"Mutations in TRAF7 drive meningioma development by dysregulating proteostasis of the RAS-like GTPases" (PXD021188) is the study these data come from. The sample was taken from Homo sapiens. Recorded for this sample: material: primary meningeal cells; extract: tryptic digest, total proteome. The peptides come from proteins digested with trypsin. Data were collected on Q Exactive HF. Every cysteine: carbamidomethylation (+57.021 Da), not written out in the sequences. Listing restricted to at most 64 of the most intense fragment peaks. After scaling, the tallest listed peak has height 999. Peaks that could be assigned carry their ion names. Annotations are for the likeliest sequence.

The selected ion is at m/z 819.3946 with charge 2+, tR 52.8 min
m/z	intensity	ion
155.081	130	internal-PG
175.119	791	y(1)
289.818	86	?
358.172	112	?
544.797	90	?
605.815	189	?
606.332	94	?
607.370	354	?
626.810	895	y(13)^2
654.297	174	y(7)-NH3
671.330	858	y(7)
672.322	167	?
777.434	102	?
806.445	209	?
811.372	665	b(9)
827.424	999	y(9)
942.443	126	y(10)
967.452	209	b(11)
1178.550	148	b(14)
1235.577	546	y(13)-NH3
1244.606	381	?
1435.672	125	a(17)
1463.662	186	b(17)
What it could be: {"GAAGEPGRDGVPGGPGMR": 0.90}
Mods: none; Calculated monoisotopic mass: 1636.7740 Da; Explained intensity: 77%; Bonds covered: 6 of 17; Protein match: Collagen alpha-1(III) chain (COL3A1, P02461); Location: 519-536; Observed mass: 1636.775 Da